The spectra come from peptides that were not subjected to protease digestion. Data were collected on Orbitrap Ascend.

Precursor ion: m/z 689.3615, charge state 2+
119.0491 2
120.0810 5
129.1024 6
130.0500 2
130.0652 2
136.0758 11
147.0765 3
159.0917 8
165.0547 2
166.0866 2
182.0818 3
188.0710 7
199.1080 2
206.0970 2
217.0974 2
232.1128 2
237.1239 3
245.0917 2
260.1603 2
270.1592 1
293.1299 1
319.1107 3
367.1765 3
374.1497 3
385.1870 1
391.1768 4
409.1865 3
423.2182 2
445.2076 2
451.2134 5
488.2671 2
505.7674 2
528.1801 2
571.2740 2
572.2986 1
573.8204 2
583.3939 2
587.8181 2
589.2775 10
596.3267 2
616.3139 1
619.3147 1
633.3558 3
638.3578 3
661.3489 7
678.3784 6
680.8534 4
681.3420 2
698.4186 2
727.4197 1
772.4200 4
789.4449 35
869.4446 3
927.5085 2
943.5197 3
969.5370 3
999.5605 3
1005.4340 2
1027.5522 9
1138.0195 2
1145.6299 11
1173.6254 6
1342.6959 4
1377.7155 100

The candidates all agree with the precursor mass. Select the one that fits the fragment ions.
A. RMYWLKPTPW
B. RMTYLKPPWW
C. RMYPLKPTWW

C fits best.

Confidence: very high
Ion assignments:
136.0758: imm. Y
159.0917: imm. W
367.1765: internal PTW-H2O
385.1870: internal PTW
391.1768: y2
423.2182: a3
451.2134: b3
589.2775: y4
633.3558: a5
661.3489: b5
680.8534: prec-NH3++
772.4200: b6-NH3
789.4449: b6
927.5085: y7
969.5370: b8-H2O
1145.6299: a9
1173.6254: b9
1377.7155: prec